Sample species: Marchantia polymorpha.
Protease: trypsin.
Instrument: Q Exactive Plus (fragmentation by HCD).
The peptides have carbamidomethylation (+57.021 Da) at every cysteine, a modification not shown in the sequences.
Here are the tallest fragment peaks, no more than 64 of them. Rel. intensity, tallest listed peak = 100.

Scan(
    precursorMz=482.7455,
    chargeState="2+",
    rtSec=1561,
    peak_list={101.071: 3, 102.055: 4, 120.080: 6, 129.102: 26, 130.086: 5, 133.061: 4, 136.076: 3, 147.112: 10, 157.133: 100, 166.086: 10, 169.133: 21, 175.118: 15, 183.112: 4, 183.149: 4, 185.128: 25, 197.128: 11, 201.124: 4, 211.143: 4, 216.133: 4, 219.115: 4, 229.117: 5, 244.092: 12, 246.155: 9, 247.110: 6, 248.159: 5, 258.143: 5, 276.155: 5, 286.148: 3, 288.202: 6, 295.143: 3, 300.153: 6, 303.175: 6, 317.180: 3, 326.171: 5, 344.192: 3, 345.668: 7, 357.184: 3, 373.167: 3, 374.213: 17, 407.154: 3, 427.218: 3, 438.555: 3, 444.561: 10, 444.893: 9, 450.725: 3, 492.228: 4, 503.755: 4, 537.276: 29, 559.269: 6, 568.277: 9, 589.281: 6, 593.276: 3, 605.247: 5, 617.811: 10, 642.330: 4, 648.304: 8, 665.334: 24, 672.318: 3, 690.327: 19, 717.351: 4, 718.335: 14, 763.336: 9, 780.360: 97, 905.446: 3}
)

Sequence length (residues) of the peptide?
8 amino acid residues.

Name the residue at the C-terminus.
That is arginine (R).

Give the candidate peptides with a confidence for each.
AIDQYAQR, 99%

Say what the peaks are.
immonium Q 101.071, immonium Y 136.076, a2 157.133, y1 175.118, b2 185.128, int ID-CO 201.124, int ID 229.117, int DQ 244.092, y2-NH3 286.148, b3 300.153, y2 303.175, y3-NH3 357.184, y3 374.213, int DQY 407.154, y4 537.276, y5-NH3 648.304, y5 665.334, y6-NH3 763.336, y6 780.360

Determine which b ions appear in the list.
b2 and b3.

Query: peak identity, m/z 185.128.
The ion at m/z 185.128 is b2, corresponding to the first 2 residues (AI), charge 1+.